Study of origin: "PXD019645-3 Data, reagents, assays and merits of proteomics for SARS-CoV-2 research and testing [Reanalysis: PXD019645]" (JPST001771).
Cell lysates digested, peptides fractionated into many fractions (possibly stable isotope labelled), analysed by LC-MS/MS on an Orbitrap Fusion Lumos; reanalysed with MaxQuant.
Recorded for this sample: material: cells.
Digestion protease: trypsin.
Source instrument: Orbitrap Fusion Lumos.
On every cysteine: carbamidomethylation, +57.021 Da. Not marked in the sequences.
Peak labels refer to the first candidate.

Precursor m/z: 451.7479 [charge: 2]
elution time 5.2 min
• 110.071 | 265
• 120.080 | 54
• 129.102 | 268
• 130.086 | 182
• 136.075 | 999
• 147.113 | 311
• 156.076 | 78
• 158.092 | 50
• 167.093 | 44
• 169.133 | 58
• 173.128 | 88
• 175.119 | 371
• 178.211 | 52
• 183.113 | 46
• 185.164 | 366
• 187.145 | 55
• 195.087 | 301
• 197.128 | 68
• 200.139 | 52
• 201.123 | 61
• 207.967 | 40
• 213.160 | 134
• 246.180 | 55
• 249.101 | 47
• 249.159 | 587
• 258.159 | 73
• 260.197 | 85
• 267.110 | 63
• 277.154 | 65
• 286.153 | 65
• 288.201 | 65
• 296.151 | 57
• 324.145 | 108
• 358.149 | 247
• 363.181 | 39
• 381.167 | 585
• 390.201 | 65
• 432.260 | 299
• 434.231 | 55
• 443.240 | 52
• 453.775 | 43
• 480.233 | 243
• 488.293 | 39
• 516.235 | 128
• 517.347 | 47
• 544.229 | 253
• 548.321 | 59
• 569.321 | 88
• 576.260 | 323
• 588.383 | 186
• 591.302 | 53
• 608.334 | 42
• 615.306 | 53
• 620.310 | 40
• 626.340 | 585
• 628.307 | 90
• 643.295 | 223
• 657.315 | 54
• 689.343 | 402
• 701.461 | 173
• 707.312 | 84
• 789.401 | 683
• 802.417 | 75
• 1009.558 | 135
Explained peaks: {"110.07": "imm(H)", "129.10": "y1-H2O", "130.09": "y1-NH3", "136.08": "imm(Y)", "147.11": "y1", "246.18": "y2", "249.16": "a2", "277.15": "b2", "358.15": "YGH internal", "381.17": "GHW internal", "432.26": "y3", "480.23": "GHWV internal", "544.23": "YGHW internal", "569.32": "y4", "626.34": "y5", "657.32": "b5", "789.40": "y6"}
Top candidate: LYGHWVK
Estimated confidence: 0.80
Alternative assignments: IYGHWVK (confidence 0.20)
Observed mass: 901.481 Da